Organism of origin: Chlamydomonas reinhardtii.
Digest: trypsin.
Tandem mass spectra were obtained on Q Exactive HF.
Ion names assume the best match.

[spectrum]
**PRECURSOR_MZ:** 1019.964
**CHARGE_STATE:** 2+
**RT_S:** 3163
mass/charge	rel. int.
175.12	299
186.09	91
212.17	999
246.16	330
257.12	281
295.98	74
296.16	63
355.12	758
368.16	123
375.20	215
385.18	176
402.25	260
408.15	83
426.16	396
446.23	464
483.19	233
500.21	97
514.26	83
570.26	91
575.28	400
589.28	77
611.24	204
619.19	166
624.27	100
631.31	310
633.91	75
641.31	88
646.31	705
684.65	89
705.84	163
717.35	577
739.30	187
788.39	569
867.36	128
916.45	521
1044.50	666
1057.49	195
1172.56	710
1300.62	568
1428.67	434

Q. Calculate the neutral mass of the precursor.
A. The calculation (m/z − 1.00728) × 2 returns 2037.913 Da.

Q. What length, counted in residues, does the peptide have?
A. 19 residues in total.

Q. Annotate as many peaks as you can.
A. 175.12 [y_1 +R]; 246.16 [y_2 +A]; 375.20 [y_3 +E]; 446.23 [y_4 +A]; 575.28 [y_5 +E]; 646.31 [y_6 +A]; 717.35 [y_7 +A]; 788.39 [y_8 +A]; 916.45 [y_9 +Q]; 1044.50 [y_10 +Q]; 1172.56 [y_11 +Q]; 1300.62 [y_12 +Q]; 1428.67 [y_13 +Q]; 355.12 [b_3 +(pyro)-QDQ]; 426.16 [b_4 +A]; 483.19 [b_5 +G]; 611.24 [b_6 +Q]; 739.30 [b_7 +Q]; 867.36 [b_8 +Q]; 705.84 [y_13-H2O^2]; 408.15 [b_4-H2O]; 186.09 [int(GQ)]; 257.12 [int(QQ)]; 385.18 [int(QQQ)]

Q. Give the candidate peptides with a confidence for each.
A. (pyro)-QDQAGQQQQQQAAAEAEAR
Certainty: confident, 99%
Alternatives: none found